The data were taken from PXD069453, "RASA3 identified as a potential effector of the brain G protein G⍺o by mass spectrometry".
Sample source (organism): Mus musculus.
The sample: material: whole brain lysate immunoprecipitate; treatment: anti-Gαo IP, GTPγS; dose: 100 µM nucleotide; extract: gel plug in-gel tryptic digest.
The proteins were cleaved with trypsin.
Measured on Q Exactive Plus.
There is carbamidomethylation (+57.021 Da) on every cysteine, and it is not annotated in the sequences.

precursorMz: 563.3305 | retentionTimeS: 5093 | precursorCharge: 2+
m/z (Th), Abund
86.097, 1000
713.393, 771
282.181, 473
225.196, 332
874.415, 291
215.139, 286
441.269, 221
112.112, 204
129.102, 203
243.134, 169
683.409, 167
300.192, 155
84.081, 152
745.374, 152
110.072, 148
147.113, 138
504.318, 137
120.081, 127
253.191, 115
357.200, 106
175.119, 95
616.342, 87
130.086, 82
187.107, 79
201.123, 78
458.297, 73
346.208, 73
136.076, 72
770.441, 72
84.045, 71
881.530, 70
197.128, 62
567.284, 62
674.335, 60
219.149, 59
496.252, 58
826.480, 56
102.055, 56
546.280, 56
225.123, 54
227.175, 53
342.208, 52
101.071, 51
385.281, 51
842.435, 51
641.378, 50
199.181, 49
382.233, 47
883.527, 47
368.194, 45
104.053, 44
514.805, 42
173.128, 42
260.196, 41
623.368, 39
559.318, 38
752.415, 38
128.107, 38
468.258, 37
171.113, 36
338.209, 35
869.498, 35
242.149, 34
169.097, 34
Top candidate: VSLLPGGGVGAAK, probability 0.90
Mods: none | Molecular formula: C50H88N14O15 | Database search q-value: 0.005 | Protein match: Rho guanine nucleotide exchange factor 11 (Arhgef11, Q68FM7) | Residues: 1352-1364 | Organism: Mus musculus | Observed mass: 1124.646 Da
Identified fragments:
84.08: immonium K-NH3
86.10: immonium L/I
129.10: y1-H2O
130.09: y1-NH3
147.11: y1
169.10: b2-H2O
187.11: b2
199.18: int. LL-CO
201.12: y2-NH3
227.18: int. LL
282.18: b3-H2O
300.19: b3
346.21: y4
357.20: y9(2+)
368.19: int. PGGGV
559.32: y7
616.34: y8
713.39: y9
826.48: y10